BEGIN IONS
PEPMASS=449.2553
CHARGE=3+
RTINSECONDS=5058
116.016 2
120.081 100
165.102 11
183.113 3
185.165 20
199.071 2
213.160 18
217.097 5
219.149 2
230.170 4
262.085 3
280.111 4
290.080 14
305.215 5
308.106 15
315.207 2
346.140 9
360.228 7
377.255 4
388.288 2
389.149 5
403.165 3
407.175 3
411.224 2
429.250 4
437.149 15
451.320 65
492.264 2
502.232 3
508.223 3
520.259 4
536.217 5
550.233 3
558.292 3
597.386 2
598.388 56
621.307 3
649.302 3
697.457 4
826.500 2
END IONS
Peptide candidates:
1) LVFC(cam)EVFK(tmtpro), 0.99
Modified residues: carbamidomethylation on C4 and a TMTpro tag on K8
Theoretical neutral mass: 1344.7436 Da
Precursor mass error: +0.3 ppm
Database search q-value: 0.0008
Precursor neutral mass: 1344.744 Da
Residues the ladder does not order: L1-V2
Ions assigned: immonium F = 120.081; a2 = 185.165; b2 = 213.160; internal C(cam)E-28 = 262.085; internal FC(cam)-28 = 280.111; internal C(cam)E = 290.080; whole tag = 305.215; internal FC(cam) = 308.106; b3 = 360.228; internal C(cam)EV = 389.149; internal VFC(cam) = 407.175; internal FC(cam)E = 437.149; y1 = 451.320; a4 = 492.264; b4 = 520.259; internal VFC(cam)E = 536.217; y6-18^2 = 558.292; y2 = 598.388; a5 = 621.307; b5 = 649.302; y3 = 697.457; y4 = 826.500

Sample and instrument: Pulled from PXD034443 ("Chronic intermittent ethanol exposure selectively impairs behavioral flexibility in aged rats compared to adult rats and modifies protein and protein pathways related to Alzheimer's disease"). The sample derives from Rattus norvegicus. Recorded for this sample: material: hippocampus; time: young adult (8 weeks old at start); tmt mix: ethanol gavage and water gavage rats; fraction: 9. For digestion, trypsin was used. The mass spectrometer was Q Exactive HF.